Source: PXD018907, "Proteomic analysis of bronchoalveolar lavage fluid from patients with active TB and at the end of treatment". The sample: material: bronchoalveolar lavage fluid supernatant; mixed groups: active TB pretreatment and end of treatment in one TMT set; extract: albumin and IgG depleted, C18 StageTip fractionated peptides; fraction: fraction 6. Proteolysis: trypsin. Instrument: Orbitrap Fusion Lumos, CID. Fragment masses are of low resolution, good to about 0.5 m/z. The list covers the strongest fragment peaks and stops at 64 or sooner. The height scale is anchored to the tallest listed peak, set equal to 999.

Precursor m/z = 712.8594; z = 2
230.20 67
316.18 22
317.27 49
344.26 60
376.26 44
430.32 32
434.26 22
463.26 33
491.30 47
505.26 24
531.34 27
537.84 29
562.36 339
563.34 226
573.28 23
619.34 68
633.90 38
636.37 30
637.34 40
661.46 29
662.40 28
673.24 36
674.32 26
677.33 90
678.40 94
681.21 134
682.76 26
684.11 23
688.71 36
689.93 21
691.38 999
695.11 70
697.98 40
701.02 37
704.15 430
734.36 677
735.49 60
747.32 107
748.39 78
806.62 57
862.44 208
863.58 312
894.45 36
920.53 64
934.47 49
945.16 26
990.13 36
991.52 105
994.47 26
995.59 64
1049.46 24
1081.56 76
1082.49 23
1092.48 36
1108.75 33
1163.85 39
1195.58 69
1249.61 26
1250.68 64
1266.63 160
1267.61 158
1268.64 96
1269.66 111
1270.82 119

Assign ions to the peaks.
344.26 b1, 434.26 y4, 463.26 a2, 491.30 b2, 505.26 y5, 619.34 b3, 691.38 y6, 704.15 prec-H2O 2+, 734.36 b4, 735.49 b4 iso1, 920.53 b5, 934.47 y8, 991.52 b6, 1081.56 y9, 1082.49 y9 iso1, 1092.48 b7, 1250.68 b9

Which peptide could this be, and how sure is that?
[+229.1629]-NFQDWATASR - 0.99